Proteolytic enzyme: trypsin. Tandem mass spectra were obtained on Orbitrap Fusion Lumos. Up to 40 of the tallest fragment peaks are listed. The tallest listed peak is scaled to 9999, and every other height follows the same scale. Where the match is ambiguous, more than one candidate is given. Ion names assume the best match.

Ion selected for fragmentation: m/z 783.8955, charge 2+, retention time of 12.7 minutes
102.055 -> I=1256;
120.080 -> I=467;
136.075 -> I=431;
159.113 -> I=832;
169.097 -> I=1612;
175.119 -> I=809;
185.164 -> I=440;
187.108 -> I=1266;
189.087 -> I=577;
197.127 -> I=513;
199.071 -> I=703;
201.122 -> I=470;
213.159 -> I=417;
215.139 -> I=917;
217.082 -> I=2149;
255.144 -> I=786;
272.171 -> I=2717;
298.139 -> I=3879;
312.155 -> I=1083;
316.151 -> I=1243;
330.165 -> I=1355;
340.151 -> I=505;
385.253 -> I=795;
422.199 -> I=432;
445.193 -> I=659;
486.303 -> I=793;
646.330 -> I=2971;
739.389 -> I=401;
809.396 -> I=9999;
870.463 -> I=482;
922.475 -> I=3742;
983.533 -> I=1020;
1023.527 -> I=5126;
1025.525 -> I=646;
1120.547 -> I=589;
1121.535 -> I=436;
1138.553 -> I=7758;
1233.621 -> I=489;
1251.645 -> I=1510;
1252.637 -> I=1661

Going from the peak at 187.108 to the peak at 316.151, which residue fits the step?
Gap: 129.043 | Match: glutamate (E) | Residue mass: 129.043

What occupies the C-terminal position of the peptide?
Arginine (R).

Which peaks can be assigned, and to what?
y6 809.396
y9 1138.553
y8 1023.527
b3-H2O 298.139
y7 922.475
y5 646.330
y2 272.171
int(SE) 217.082
y10+i 1252.637
b2-H2O 169.097
y10 1251.645
int(SEL) 330.165
b2 187.108
immonium E 102.055
b3 316.151
int(SEL-H2O) 312.155
int(TI) 215.139
a2 159.113
y1 175.119
y3 385.253
y4 486.303
y2-NH3 255.144
int(SE-H2O) 199.071
int(SELD) 445.193
y9-H2O 1120.547
int(SE-CO) 189.087
int(TI-H2O) 197.127
y10-H2O 1233.621
y9-NH3 1121.535
immonium Y 136.075

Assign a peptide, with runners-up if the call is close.
VSELDTIYC[Carbamidomethyl]TLPR [almost certain]